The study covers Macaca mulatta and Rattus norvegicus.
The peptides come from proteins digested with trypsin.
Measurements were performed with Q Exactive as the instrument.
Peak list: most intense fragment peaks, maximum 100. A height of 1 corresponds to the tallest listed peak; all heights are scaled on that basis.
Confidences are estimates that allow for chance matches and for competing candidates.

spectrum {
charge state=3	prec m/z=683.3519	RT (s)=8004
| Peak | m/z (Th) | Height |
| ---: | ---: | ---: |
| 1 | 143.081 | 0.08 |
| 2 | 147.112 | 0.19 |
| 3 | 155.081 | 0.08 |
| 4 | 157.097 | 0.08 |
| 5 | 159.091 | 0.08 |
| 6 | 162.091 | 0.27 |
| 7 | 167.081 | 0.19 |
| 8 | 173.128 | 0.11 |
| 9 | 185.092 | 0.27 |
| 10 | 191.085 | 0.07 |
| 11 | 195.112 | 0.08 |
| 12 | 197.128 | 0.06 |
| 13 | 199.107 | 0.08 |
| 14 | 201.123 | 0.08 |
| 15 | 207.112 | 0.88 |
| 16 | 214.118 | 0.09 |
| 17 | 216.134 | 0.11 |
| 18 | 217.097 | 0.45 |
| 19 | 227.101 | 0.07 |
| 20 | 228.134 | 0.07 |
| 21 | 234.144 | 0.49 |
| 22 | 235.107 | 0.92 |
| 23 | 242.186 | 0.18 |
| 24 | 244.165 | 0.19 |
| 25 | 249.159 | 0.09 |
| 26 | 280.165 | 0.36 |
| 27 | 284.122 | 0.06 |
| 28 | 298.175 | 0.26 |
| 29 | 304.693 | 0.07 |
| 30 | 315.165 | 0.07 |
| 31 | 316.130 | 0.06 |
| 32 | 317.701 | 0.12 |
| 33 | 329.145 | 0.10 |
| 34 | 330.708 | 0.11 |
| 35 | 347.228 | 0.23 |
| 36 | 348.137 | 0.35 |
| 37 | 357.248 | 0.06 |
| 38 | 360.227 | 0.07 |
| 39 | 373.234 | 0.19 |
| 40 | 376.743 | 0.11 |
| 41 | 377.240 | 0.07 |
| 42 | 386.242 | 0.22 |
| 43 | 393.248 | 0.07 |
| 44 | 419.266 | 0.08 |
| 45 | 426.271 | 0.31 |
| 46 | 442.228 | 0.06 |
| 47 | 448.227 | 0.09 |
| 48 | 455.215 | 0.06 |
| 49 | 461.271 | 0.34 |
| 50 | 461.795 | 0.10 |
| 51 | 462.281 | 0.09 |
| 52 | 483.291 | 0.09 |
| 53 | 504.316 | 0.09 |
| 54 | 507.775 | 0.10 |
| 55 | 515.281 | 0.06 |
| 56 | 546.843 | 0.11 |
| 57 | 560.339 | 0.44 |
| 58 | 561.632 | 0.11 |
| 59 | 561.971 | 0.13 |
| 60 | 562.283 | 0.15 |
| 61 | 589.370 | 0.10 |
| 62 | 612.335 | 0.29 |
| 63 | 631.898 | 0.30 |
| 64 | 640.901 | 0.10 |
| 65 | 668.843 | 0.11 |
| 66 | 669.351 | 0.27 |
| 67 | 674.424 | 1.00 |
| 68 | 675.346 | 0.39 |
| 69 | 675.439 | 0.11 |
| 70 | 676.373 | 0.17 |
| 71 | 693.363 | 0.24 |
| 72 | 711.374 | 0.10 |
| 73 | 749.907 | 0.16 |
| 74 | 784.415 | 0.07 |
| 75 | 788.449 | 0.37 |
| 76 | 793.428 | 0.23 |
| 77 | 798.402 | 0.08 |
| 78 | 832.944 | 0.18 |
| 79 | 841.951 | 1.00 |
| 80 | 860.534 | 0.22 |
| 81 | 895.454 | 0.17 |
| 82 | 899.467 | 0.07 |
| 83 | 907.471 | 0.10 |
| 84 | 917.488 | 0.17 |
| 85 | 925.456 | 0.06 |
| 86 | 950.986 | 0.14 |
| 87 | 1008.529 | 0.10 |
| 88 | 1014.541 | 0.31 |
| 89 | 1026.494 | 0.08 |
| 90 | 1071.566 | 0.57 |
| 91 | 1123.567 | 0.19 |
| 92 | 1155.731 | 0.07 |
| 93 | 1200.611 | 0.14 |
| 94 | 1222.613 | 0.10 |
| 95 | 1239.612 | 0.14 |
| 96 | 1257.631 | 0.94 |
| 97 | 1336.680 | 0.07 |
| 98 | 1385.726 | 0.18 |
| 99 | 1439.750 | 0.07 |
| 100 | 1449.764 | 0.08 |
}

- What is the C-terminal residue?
  Lysine, K.

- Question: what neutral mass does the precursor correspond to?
  Using (m/z − 1.00728) × 3, the mass is 2047.034 Da.

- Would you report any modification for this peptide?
  None.

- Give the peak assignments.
  147.112 -> y1, 155.081 -> GP internal, 157.097 -> PS-CO internal, 167.081 -> PS-H2O internal, 173.128 -> SL-CO internal, 185.092 -> PS internal, 199.107 -> PE-CO internal, 201.123 -> SL internal, 207.112 -> a2, 214.118 -> VN internal, 216.134 -> y2-H2O, 217.097 -> b2-H2O, 227.101 -> PE internal, 228.134 -> NL internal, 234.144 -> y2, 235.107 -> b2, 242.186 -> LK internal, 280.165 -> PSL-H2O internal, 284.122 -> EGP internal, 298.175 -> PSL internal, 315.165 -> KGE internal, 316.130 -> SMP internal, 329.145 -> DVN internal, 347.228 -> y3, 348.137 -> b3-H2O, 386.242 -> SLKG internal, 426.271 -> PSLK internal, 442.228 -> LDVN internal, 455.215 -> PELD internal, 461.271 -> y4, 483.291 -> PSLKG internal, 507.775 -> y9^2+, 560.339 -> y5, 561.632 -> y16^3+, 561.971 -> y16^3+ M+1, 612.335 -> PSLKGE internal, 693.363 -> y13^2+, 749.907 -> y14^2+, 784.415 -> y15-H2O^2+, 788.449 -> y7, 793.428 -> y15^2+, 832.944 -> y16-H2O^2+, 841.951 -> y16^2+, 907.471 -> y17^2+, 917.488 -> y8, 950.986 -> y18^2+, 1014.541 -> y9, 1071.566 -> y10, 1200.611 -> y11, 1239.612 -> y12-H2O, 1257.631 -> y12, 1385.726 -> y13

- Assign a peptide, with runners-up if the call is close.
  * FSMPSLKGEGPELDVNLSK [firm, 99%]